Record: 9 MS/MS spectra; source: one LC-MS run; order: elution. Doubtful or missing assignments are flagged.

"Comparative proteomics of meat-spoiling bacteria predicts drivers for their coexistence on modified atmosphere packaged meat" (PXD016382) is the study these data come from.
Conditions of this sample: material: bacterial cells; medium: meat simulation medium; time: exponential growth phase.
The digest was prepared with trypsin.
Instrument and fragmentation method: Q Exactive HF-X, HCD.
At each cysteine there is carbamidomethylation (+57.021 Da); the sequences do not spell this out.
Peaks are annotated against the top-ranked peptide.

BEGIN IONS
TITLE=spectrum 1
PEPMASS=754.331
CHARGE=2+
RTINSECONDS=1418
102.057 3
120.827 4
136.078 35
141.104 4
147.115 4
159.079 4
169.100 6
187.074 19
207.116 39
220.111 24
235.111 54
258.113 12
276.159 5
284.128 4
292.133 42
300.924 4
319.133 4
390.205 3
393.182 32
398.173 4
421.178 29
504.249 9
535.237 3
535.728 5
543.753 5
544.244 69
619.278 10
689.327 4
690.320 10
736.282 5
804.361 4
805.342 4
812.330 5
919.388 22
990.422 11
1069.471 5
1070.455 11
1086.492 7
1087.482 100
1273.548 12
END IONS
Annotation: 102.057 (imm(E)), 136.078 (imm(Y)), 141.104 (internal-PA-28), 147.115 (y1), 159.079 (internal-GE-28), 169.100 (internal-PA), 187.074 (internal-GE), 207.116 (a2), 235.111 (b2), 258.113 (internal-AGE), 276.159 (y2), 284.128 (internal-GEP), 292.133 (b3), 390.205 (y3), 393.182 (a4), 398.173 (internal-PAND), 421.178 (b4), 504.249 (y4), 535.237 (y10-18^2), 535.728 (y10-17^2), 544.244 (y10^2), 619.278 (y5), 690.320 (y6), 805.342 (y7), 919.388 (y8), 990.422 (y9), 1069.471 (y10-18), 1070.455 (y10-17), 1087.482 (y10), 1273.548 (y12)
Putative IDs:
- YAGEPANDAN[+0.9840]NNEK (0.90)
Observed mass: 1506.647 Da

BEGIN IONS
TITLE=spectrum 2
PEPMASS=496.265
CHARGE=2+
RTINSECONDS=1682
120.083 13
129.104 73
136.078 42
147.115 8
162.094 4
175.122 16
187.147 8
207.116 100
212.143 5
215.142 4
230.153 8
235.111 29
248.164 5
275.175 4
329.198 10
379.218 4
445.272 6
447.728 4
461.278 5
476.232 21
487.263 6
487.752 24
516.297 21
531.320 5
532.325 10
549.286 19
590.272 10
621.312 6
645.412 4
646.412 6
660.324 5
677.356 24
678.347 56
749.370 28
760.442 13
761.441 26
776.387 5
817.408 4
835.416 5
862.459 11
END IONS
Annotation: 120.083 (imm(F)), 175.122 (y1), 476.232 (b4), 487.263 (parent-18^2), 487.752 (parent-17^2), 516.297 (y4), 590.272 (b5), 817.408 (b7), 835.416 (y7)
Putative IDs:
- RGFN[+0.9840]NINR (0.60)
Observed mass: 990.515 Da

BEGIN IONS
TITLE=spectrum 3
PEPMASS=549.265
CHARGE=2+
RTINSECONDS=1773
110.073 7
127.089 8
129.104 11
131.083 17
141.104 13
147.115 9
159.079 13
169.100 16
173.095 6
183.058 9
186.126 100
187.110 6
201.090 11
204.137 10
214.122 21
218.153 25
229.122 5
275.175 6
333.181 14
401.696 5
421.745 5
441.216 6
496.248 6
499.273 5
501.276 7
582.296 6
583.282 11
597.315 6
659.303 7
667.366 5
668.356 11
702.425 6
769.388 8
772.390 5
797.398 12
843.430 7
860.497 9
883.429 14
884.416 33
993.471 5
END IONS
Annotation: 129.104 (y1-18), 147.115 (y1), 169.100 (internal-SV-18), 186.126 (a2), 187.110 (internal-SV), 214.122 (b2), 218.153 (y2), 333.181 (y3), 496.248 (y4), 583.282 (y5), 769.388 (y7), 884.416 (y8)
Putative IDs:
- NVDSVSYN[+0.9840]AK (0.99)
Observed mass: 1096.515 Da

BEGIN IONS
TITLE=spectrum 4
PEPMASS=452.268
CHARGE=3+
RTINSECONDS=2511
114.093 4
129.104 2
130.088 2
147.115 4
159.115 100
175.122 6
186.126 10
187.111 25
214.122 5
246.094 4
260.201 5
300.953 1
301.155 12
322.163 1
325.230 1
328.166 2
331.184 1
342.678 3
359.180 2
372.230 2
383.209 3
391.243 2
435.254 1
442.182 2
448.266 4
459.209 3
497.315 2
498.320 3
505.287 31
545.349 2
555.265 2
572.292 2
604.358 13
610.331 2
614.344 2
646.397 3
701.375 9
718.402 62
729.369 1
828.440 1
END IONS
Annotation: 130.088 (y1-17), 147.115 (y1), 545.349 (y4), 610.331 (b6), 646.397 (y5)
Putative IDs:
- GLT[-18.0106]VEQVTELRK (0.20)
- GLTVE[-18.0106]QVTELRK (0.10)
Observed mass: 1353.782 Da

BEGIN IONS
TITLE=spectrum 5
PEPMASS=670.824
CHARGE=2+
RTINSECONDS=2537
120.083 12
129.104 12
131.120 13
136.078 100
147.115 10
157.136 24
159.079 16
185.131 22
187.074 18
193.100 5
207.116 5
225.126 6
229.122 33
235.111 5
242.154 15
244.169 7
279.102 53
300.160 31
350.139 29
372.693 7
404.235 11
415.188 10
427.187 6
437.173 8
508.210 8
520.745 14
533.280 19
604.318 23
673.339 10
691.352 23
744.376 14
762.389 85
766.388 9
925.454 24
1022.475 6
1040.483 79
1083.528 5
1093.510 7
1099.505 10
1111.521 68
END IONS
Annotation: no ion series assigned
Putative IDs: not identified
Observed mass: 1339.633 Da

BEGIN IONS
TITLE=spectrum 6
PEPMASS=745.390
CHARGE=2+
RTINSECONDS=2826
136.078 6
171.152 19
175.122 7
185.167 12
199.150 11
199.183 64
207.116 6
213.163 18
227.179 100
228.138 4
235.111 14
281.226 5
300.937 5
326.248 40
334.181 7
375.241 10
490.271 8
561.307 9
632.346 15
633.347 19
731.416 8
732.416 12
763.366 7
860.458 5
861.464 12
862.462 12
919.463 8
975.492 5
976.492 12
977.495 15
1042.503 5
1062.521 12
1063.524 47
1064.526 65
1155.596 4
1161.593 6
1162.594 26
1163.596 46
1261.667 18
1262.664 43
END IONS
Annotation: 136.078 (imm(Y)), 207.116 (a2), 235.111 (b2), 334.181 (b3), 490.271 (y4), 561.307 (b5), 1042.503 (y8), 1155.596 (y9)
Putative IDs:
- YAVLNYQFTNQK as its M+1 isotope (0.75)
Observed mass: 1488.765 Da (M+1 peak)

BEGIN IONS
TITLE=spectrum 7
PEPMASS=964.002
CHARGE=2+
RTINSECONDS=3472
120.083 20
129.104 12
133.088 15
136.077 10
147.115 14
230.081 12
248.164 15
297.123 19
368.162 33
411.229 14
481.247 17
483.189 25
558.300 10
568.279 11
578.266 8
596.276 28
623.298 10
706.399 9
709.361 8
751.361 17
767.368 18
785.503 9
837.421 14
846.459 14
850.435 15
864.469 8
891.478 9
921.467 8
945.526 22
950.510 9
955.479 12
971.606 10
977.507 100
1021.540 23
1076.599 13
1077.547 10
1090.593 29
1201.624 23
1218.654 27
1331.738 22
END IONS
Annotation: 120.083 (imm(F)), 129.104 (y1-18), 147.115 (y1), 297.123 (internal-AN[-17.0265]AG), 568.279 (a7), 578.266 (b7-18), 596.276 (b7), 709.361 (b8), 767.368 (y7), 837.421 (b9), 950.510 (b10), 977.507 (y9), 1090.593 (y10), 1201.624 (y11-17), 1218.654 (y11), 1331.738 (y12)
Putative IDs:
- LDAN[-17.0265]AGAIQLPIGAEDTFK (0.35)
Observed mass: 1925.989 Da

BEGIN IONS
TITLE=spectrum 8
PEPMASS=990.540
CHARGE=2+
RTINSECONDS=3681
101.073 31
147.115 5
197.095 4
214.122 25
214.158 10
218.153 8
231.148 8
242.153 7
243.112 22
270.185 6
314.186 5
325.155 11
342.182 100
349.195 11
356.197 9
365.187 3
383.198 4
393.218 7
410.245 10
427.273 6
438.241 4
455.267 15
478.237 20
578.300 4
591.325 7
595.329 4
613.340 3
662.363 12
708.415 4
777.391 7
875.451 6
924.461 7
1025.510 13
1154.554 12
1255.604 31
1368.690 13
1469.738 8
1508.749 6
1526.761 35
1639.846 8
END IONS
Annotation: 270.185 (b3), 591.325 (y5-18)
Putative IDs:
- GIVLGDETEELITYTVAR as its M+1 isotope (0.20)
- KYAEIGDTELVVDGLMVK (0.20)
Observed mass: 1979.065 Da (M+1 peak)

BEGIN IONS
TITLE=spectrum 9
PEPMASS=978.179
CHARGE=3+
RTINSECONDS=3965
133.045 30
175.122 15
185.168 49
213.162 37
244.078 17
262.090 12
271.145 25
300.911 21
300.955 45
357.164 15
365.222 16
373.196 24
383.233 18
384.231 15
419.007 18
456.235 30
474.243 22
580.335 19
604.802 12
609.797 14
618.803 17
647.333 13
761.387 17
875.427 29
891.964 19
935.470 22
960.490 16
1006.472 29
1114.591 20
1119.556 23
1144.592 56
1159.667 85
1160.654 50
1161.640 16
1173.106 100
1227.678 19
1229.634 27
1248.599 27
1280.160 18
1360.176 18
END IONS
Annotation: 133.045 (imm(C(cam))), 175.122 (y1), 185.168 (a2), 213.162 (b2), 244.078 (internal-CT-18), 262.090 (internal-CT), 373.196 (b3), 456.235 (b4-18), 474.243 (b4), 647.333 (y6), 761.387 (y7), 875.427 (y8), 1006.472 (y9), 1119.556 (y10), 1144.592 (y21^2), 1173.106 (y22^2), 1229.634 (y23^2), 1248.599 (y11), 1280.160 (y24^2), 1360.176 (y25^2)
Putative IDs:
- IVCTIGPASESVEKLVELMNNGMNVAR as its M+1 isotope (0.90)
Observed mass: 2931.515 Da (M+1 peak)